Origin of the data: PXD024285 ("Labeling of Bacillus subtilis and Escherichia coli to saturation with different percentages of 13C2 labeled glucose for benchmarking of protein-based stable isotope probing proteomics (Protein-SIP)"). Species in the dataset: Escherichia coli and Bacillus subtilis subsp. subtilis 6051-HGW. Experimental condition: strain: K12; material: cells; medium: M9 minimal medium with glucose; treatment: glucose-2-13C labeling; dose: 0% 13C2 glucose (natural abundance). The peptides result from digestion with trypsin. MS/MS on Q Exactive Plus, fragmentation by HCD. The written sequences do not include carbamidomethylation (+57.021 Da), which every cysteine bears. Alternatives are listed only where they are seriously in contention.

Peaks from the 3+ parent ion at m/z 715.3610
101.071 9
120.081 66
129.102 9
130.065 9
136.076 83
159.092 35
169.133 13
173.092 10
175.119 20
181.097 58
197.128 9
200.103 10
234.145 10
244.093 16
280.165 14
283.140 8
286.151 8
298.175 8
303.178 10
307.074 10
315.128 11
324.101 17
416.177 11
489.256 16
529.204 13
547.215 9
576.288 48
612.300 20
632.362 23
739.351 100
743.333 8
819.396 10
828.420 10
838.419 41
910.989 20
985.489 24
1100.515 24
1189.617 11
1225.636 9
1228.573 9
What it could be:
1. YCPNATVLHIDIDPTSISK (confidence 60%)
Neutral mass: 2143.061 Da
Labelled peaks: 129.102 is y1-H2O; 136.076 is immonium Y; 234.145 is y2; 283.140 is internal PNA; 324.101 is b2; 576.288 is b10-H2O++; 632.362 is y6; 910.989 is y17++; 1225.636 is y11
Another precursor seems to contribute: WSDGTPVTAQDFVYSWQR, 3+, precursor 715.00. Ions: 175.119 is y1; 303.178 is y2; 489.256 is y3; 547.215 is b5; 739.351 is y5; 743.333 is b7; 838.419 is y6; 985.489 is y7; 1100.515 is y8; 1228.573 is y9